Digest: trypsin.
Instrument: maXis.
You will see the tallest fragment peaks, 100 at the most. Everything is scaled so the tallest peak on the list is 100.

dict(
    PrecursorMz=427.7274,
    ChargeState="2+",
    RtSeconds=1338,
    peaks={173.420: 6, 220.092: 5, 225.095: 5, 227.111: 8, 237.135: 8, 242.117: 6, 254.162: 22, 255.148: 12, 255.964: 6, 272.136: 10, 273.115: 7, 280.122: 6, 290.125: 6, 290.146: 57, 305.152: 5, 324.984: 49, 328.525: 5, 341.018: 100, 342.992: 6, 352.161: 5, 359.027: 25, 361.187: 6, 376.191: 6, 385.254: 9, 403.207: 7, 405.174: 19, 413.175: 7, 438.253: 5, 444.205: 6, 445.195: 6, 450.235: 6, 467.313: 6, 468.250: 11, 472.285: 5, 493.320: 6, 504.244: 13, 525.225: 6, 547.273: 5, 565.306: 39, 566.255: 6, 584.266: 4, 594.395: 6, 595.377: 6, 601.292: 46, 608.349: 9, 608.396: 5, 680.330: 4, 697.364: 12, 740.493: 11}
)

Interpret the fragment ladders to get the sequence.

Neutral mass 853.440 Da (precursor m/z 427.7274, 2+).

Beginning at water plus a proton (19.018), read the y ions from the C-terminus:
y2 290.146: +271.128 = a gap, perhaps D + R
y3 405.174: +115.028 = D
y4 504.244: +99.070 = V
y5 601.292: +97.048 = P
Interval from the last y ion to the full peptide (MH+): 253.16 = a gap, perhaps P + R

For the b series, read from the N-terminus and start from a proton (1.007):
b2 254.162: +253.155 = a gap, perhaps P + R
b? 565.306: +311.144 = an unassigned stretch
b? 680.330: +115.024 = D
Beyond the last b ion, up to the whole peptide (MH+, less water): 156.11 = R

Combined: [253.155]PVDDR. These steps give only the mass of each gap.

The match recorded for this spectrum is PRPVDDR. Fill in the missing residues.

- PR: calculated 253.154, observed 253.155
Whole peptide: calculated 853.441 Da, measured 853.440.

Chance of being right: 98%
Peak annotations:
290.146 y2
405.174 y3
504.244 y4
601.292 y5
254.162 b2
565.306 b5
680.330 b6
272.136 y2-H2O
273.115 y2-NH3
584.266 y5-NH3
237.135 b2-NH3